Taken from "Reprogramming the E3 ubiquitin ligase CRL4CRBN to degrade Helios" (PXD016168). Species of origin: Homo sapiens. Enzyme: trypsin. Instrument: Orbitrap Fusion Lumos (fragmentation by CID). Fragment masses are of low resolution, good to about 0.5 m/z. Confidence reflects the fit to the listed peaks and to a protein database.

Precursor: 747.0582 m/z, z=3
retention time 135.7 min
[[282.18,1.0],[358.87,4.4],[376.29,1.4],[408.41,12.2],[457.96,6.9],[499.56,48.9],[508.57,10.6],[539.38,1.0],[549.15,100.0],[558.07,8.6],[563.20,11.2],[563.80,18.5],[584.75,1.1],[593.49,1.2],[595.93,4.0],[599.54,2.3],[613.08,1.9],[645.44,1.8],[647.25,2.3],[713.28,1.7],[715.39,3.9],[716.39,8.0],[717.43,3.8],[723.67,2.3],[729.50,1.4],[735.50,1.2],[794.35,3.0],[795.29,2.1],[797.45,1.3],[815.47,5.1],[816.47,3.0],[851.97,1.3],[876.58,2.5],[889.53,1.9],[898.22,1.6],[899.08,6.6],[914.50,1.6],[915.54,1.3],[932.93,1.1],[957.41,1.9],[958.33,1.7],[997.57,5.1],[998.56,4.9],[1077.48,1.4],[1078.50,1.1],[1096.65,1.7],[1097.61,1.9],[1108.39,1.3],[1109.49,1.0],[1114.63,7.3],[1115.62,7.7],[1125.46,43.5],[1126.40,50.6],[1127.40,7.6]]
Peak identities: 408.41 b6^2, 508.57 b8^2, 549.15 b9-18^2, 558.07 b9^2, 563.20 y9^2, 647.25 y5, 716.39 b5, 717.43 b5 M+1, 723.67 b12^2, 794.35 y6, 815.47 b6, 816.47 b6 M+1, 997.57 b8-18, 1114.63 b9, 1125.46 y9
Call: (+229.16)-TVTNAVVTVPAYFNDS(+27.99)QR (85%)
Formula: C96[13C]4H156N25[15N]O32 | Calculated mass: 2238.1484 Da | Error: +2.0 ppm | Cleavages seen: 6 of 17 | Observed mass: 2238.153 Da